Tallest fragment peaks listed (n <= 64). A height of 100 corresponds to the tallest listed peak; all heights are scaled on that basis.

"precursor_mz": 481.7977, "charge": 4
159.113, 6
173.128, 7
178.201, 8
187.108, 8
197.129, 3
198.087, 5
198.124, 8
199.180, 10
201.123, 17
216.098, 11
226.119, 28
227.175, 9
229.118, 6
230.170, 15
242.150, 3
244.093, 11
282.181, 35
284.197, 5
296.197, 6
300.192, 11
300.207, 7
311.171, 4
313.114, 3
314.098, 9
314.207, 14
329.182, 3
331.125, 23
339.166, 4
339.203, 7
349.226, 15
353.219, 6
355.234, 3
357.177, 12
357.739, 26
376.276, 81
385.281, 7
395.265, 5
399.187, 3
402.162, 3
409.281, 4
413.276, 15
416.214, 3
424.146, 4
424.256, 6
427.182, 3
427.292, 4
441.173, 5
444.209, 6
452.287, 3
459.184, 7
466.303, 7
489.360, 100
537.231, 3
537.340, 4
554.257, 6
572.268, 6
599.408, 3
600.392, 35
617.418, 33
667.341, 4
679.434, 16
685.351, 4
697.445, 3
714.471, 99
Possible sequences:
1) VSILIGASQDLIPQLK(tmt) [0.90]
Mods: a TMT 6/10/11-plex tag on K16 | Formula: C85[13C]4H155N20[15N]O25 | Monoisotopic mass: 1923.1608 Da | Precursor mass error: +0.5 ppm | Matched intensity: 85% | Source protein: Catechol O-methyltransferase (Comt, O88587) | Location: 155-170 | Protein's organism: Mus musculus | Measured neutral mass: 1923.162 Da | Stretches of unproven order: V1-S2, I5-I12
Peak identities: 159.113 [a2] | 173.128 [int(SI-CO)] | 187.108 [b2] | 198.087 [int(SQ-H2O)] | 198.124 [int(PQ-CO)] | 199.180 [int(IL-CO)] | 201.123 [int(SI)] | 216.098 [int(SQ)] | 226.119 [int(PQ)] | 227.175 [int(IL)] | 229.118 [int(DL)] | 230.170 [tag ion] | 242.150 [int(QL)] | 244.093 [int(QD)] | 282.181 [b3-H2O] | 284.197 [int(LIG)] | 296.197 [int(SIL-H2O)] | 300.192 [b3] | 313.114 [int(SQD-H2O)] | 314.207 [int(SIL)] | 329.182 [int(IGAS)] | 331.125 [int(SQD)] | 339.203 [int(IPQ)] | 349.226 [y4-NH3^2] | 355.234 [int(LIGA)] | 357.177 [int(QDL)] | 357.739 [y4^2] | 376.276 [y1] | 385.281 [a4] | 395.265 [b4-H2O] | 402.162 [int(ASQD)] | 413.276 [b4] | 427.292 [int(SILI)] | 444.209 [int(SQDL)] | 452.287 [int(LIPQ)] | 489.360 [y2] | 599.408 [y3-H2O] | 600.392 [y3-NH3] | 617.418 [y3] | 697.445 [y4-NH3] | 714.471 [y4]

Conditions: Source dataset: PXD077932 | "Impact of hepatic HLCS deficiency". This sample is of Mus musculus origin. Conditions of this sample: run type: fraction series; material: liver; genotype: Hlcs floxed; time: 24 h fasted; tmt mix: eGFP-injected control and iCre-injected Hlcs liver knockout; fraction: 10. Protein digestion was performed with trypsin. Instrument = Orbitrap Fusion Lumos; fragmentation = HCD.